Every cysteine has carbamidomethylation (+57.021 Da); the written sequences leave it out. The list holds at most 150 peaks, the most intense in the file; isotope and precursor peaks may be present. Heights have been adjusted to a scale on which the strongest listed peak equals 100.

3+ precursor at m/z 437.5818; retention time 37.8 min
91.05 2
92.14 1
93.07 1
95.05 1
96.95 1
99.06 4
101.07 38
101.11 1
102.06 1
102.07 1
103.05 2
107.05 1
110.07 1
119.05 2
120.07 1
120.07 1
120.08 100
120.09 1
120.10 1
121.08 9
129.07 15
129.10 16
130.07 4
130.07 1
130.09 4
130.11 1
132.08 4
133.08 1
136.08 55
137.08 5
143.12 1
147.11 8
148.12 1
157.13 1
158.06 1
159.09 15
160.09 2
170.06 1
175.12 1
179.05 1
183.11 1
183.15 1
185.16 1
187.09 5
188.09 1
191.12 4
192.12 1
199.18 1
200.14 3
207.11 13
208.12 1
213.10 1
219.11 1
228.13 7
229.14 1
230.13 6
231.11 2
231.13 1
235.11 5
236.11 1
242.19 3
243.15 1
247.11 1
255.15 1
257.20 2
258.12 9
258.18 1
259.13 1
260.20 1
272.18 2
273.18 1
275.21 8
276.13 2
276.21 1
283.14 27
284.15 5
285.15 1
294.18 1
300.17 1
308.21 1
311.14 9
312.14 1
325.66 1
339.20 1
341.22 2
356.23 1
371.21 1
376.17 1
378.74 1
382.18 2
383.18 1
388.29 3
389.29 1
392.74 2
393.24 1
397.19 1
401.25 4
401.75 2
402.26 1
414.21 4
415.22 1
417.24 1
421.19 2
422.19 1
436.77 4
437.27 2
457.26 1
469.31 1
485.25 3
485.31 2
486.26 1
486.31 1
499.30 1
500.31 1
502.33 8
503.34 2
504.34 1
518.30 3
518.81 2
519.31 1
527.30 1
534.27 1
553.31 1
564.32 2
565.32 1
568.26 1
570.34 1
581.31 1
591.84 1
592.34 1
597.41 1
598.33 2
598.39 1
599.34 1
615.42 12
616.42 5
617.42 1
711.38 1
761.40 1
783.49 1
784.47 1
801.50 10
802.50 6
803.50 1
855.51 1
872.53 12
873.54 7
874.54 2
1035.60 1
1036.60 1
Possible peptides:
1) GAFYAWLNIKK, 99%
Bonds covered: 9 of 10 | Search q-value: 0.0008 | From protein: Aminotransferase (COPRO5265_1194, B5Y9Q5) | Observed mass: 1309.724 Da | Order not shown by the fragments: G1-A2
Fragment ions:
- 147.11: y1+
- 275.21: y2+
- 388.29: y3+
- 502.33: y4+
- 615.42: y5+
- 308.21: y5++
- 801.50: y6+
- 401.25: y6++
- 872.53: y7+
- 1035.60: y8+
- 518.30: y8++
- 591.84: y9++
- 129.07: b2+
- 276.13: b3+
- 129.10: y1-H2O+
- 130.09: y1-NH3+
- 257.20: y2-H2O+
- 258.18: y2-NH3+
- 485.31: y4-NH3+
- 598.39: y5-NH3+
- 784.47: y6-NH3+
- 392.74: y6-NH3++
- 855.51: y7-NH3+
- 258.12: b3-H2O+
- 421.19: b4-H2O+
- 101.07: a2+
- 191.12: int. AF-CO
- 200.14: int. LN-CO
- 207.11: int. YA-CO
- 219.11: int. AF
- 228.13: int. LN
- 235.11: int. YA
- 242.19: int. IK
- 272.18: int. WL-CO
- 283.14: int. FY-CO
- 300.17: int. WL
- 311.14: int. FY
- 341.22: int. LNI
- 356.23: int. NIK
- 371.21: int. AWL
- 382.18: int. AFY
- 414.21: int. WLN
- 469.31: int. LNIK
- 485.25: int. AWLN
- 527.30: int. WLNI
- 534.27: int. YAWL
- 568.26: int. FYAW
- 101.11: imm. K
- 120.08: imm. F
- 136.08: imm. Y
- 159.09: imm. W
- 102.07: a2+ isotope
- 121.08: imm. F isotope
- 130.07: b2+ isotope
- 137.08: imm. Y isotope
- 148.12: y1+ isotope
- 160.09: imm. W isotope
- 192.12: int. AF-CO isotope
- 208.12: int. YA-CO isotope
- 229.14: int. LN isotope
- 236.11: int. YA isotope
- 259.13: b3-H2O+ isotope
- 273.18: int. WL-CO isotope
- 276.21: y2+ isotope
- 284.15: int. FY-CO isotope
- 285.15: int. FY-CO 2nd isotope
- 312.14: int. FY isotope
- 383.18: int. AFY isotope
- 389.29: y3+ isotope
- 393.24: y6-NH3++ isotope
- 401.75: y6++ isotope
- 402.26: y6++ 2nd isotope
- 415.22: int. WLN isotope
- 422.19: b4-H2O+ isotope
- 486.26: int. AWLN isotope
- 486.31: y4-NH3+ isotope
- 503.34: y4+ isotope
- 504.34: y4+ 2nd isotope
- 518.81: y8++ isotope
- 519.31: y8++ 2nd isotope
- 592.34: y9++ isotope
- 616.42: y5+ isotope
- 617.42: y5+ 2nd isotope
- 802.50: y6+ isotope
- 803.50: y6+ 2nd isotope
- 873.54: y7+ isotope
- 874.54: y7+ 2nd isotope
- 1036.60: y8+ isotope

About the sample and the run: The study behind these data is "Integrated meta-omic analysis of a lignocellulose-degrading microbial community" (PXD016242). Recorded for this sample: organism: SEM1b microbial consortium (Ruminiclostridium thermocellum, Coprothermobacter proteolyticus, Methanothermobacter thermautotrophicus and others); material: cells from culture; medium: spruce cellulose medium; time: 23 h. The digesting enzyme was trypsin. The spectra come from Q Exactive, and fragmentation was by HCD.